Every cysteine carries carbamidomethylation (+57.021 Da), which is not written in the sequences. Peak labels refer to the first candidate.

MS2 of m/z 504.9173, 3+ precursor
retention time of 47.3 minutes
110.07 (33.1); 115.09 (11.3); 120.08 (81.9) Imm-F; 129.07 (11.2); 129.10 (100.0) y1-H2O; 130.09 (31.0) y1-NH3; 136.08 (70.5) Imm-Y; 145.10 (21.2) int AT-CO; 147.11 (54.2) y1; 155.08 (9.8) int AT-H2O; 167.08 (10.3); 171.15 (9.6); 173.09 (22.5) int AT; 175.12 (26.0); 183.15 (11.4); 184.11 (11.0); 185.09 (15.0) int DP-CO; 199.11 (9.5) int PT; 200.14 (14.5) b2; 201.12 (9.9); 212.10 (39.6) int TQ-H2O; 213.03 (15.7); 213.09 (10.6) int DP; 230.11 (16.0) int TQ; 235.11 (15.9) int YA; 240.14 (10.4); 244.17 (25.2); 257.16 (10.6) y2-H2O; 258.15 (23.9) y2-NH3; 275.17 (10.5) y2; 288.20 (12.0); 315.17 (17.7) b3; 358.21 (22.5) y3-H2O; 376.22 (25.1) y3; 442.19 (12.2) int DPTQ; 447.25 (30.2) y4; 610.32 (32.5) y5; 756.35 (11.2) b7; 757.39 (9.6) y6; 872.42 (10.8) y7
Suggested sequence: AKDPTQDFYATQK (secure, 99%)
Modifications: none | Error: +2.9 ppm | Intensity explained: 79% | Backbone bonds with an ion: 9 of 12 | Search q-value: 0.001 | Source protein: Endoplasmin homolog (enpl-1, Q22235) | Residues: 647-659 | Order not fixed by the main ion series: A1-K2, P4-Q6

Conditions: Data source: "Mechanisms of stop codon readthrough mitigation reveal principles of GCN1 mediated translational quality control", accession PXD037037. The study covers Caenorhabditis elegans and Homo sapiens. Digest: trypsin. Peptides were fragmented with HCD and the spectra were recorded on Q Exactive HF.